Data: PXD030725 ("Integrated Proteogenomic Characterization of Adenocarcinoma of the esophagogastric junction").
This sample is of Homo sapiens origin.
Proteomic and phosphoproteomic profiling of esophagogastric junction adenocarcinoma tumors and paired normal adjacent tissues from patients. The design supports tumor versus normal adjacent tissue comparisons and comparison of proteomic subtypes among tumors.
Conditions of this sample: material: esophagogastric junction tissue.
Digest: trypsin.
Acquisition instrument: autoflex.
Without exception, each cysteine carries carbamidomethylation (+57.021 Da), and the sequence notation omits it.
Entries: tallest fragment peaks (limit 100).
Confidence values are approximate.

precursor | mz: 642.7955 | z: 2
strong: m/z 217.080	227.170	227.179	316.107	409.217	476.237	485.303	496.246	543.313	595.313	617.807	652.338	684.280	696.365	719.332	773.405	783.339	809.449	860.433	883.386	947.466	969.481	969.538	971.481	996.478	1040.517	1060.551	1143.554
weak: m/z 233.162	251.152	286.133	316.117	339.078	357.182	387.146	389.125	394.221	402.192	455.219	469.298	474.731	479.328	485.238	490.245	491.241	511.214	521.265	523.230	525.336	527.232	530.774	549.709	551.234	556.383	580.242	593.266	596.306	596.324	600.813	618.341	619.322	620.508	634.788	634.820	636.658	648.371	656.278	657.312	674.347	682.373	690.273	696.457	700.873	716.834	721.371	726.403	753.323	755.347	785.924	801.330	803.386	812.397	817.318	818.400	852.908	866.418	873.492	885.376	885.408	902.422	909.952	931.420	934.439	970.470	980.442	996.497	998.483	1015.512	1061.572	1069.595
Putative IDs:
#1 DEACLTVSFSR (confidence 99%)
Mods: only the fixed ones
Chemical formula: C53H85N15O20S
Monoisotopic mass: 1283.5816 Da
Bonds covered: 7 of 10
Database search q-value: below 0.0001
Source protein: Geranylgeranyl transferase type-2 subunit alpha (RABGGTA, Q92696)
Organism: Homo sapiens
Measured neutral mass: 1283.576 Da
Order not shown by the fragments: D1-E2, F9-R11
Fragment matches: 409.217 -> y3+ | 496.246 -> y4+ | 595.313 -> y5+ | 696.365 -> y6+ | 809.449 -> y7+ | 969.481 -> y8+ | 485.238 -> y8++ | 1040.517 -> y9+ | 316.117 -> b3+ | 690.273 -> b6+ | 476.237 -> y8-H2O++ | 217.080 -> a2+